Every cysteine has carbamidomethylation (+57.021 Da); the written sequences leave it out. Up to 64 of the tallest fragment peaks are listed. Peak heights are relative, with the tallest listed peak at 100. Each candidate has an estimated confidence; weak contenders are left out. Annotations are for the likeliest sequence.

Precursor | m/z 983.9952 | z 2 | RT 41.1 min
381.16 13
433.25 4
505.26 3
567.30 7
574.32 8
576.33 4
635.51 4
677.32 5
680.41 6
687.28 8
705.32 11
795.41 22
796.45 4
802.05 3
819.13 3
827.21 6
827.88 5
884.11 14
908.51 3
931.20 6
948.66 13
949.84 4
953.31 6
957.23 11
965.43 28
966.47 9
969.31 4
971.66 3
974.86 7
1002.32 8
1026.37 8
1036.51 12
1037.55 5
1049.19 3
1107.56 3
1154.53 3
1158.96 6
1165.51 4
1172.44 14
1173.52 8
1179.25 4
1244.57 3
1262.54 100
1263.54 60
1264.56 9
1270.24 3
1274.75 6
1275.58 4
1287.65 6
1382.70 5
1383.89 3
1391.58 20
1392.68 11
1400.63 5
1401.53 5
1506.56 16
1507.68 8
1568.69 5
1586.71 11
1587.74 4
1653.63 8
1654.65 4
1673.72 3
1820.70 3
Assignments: 381.16 = y(3) +SFK, 567.30 = y(4) +W, 680.41 = y(5) +L, 795.41 = y(6) +D, 908.51 = y(7) +I, 965.43 = y(8) +G, 1036.51 = y(9) +A, 1165.51 = y(10) +E, 1262.54 = y(11) +P, 1391.58 = y(12) +E, 1506.56 = y(13) +D, 1653.63 = y(14) +F, 884.11 = y(15) 2+ +I, 576.33 = b(5), 705.32 = b(6) +E, 931.20 = b(8) +PE, 1002.32 = b(9) +A, 1172.44 = b(11) +GI, 1287.65 = b(12) +D, 1400.63 = b(13) +L, 1586.71 = b(14) +W, 1673.72 = b(15) +S, 1820.70 = b(16) +F, 574.32 = y(10)-H2O 2+, 1244.57 = y(11)-H2O, 687.28 = b(6)-H2O, 1154.53 = b(11)-H2O, 1382.70 = b(13)-H2O, 1568.69 = b(14)-H2O, 433.25 = a(4), 677.32 = a(6), 796.45 = y(6) iso1, 966.47 = y(8) iso1, 1037.55 = y(9) iso1, 1173.52 = b(11) iso1, 1263.54 = y(11) iso1, 1383.89 = b(13)-H2O iso1, 1392.68 = y(12) iso1, 1401.53 = b(13) iso1, 1507.68 = y(13) iso1, 1587.74 = b(14) iso1, 1654.65 = y(14) iso1
Ranking:
1) LSIFDEPEAGIDLWSFK (99%)
Mods: none; Elemental formula: C93H135N19O28; Precursor error: +1.8 ppm; Bond coverage: 15 of 16; Order taken from the database: L1-S2

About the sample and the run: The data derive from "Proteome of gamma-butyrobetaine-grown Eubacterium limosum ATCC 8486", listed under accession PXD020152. The material is from Eubacterium limosum. The proteins were cleaved with trypsin. Source instrument: Orbitrap Fusion. The fragment scans are low resolution (about ±0.5 m/z).